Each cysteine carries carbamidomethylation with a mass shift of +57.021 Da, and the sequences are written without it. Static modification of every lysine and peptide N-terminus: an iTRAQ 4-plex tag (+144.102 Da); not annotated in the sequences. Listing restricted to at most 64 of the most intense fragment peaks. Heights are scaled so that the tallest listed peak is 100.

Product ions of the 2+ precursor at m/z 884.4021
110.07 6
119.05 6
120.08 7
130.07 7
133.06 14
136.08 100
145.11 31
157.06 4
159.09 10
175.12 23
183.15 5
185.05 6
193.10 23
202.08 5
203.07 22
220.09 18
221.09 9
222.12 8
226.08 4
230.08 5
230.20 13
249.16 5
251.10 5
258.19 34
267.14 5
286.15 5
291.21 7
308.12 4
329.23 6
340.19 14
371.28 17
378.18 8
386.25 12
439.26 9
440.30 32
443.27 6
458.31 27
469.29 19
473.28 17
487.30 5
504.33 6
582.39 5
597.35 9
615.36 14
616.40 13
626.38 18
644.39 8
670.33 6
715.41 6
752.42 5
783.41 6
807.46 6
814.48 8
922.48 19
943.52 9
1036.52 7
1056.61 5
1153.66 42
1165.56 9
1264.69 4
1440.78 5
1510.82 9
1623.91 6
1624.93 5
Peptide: LISWYDNEYGYSN [99%]
Monoisotopic mass: 1766.7910 Da | Error: -0.7 ppm | Bond coverage: 10 of 12 | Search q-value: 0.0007 | Neutral mass: 1766.790 Da | Peptide ends: one end was not made by the enzyme | Order taken from the database: Y9-Y11
Fragment annotation: {"133.06": "y1", "136.08": "imm. Y", "145.11": "whole tag", "159.09": "imm. W", "193.10": "int YG-CO", "202.08": "y2-H2O", "203.07": "y2-NH3", "220.09": "y2", "221.09": "int YG", "230.08": "int DN", "230.20": "a1", "251.10": "int YS", "258.19": "b1", "308.12": "int GYS", "371.28": "b2", "440.30": "b3-H2O", "458.31": "b3", "626.38": "b4-H2O", "644.39": "b4", "807.46": "b5", "922.48": "b6", "1036.52": "b7", "1165.56": "b8"}

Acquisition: Sampled organism(s): Mus musculus. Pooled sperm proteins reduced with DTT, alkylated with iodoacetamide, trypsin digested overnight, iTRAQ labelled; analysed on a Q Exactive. Recorded for this sample: material: sperm; itraq mix: Cmtm4 knockout and wild type. The protease used was trypsin. What were the spectra measured on? Q Exactive.